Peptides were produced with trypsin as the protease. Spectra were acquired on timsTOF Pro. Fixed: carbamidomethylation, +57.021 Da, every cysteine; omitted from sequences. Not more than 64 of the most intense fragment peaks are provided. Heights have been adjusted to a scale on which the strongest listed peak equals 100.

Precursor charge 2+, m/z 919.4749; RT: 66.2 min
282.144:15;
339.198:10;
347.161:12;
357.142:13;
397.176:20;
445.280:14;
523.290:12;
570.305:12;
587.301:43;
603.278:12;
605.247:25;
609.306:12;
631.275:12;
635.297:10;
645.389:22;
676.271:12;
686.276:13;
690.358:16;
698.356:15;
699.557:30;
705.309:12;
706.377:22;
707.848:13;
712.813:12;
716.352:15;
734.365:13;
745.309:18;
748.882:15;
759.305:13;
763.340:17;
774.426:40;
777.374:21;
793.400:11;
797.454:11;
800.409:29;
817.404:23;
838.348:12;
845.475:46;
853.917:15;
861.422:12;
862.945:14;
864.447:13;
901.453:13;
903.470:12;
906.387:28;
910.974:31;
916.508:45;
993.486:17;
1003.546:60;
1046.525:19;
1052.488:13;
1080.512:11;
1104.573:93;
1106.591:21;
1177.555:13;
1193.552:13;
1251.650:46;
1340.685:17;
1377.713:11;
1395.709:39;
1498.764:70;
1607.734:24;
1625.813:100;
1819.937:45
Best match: IVETGSFTSAAESLGIQK
Posterior probability: 99%
Modifications: none
Chemical formula: C80H132N20O29
Error: -6.3 ppm
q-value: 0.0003
Precursor neutral mass: 1836.935 Da
Annotated peaks:
ion	m/z
y4	445.280
b6	587.301
y6	645.389
y14++	698.356
a7	706.377
b7-H2O	716.352
b7	734.365
y15++	748.882
y7	774.426
b8-H2O	817.404
y8	845.475
y17-H2O++	853.917
y17++	862.945
precursor-NH3++	910.974
y9	916.508
b10	993.486
y10	1003.546
b11-H2O	1046.525
y11	1104.573
b12	1193.552
y12	1251.650
y14-H2O	1377.713
y14	1395.709
y16	1625.813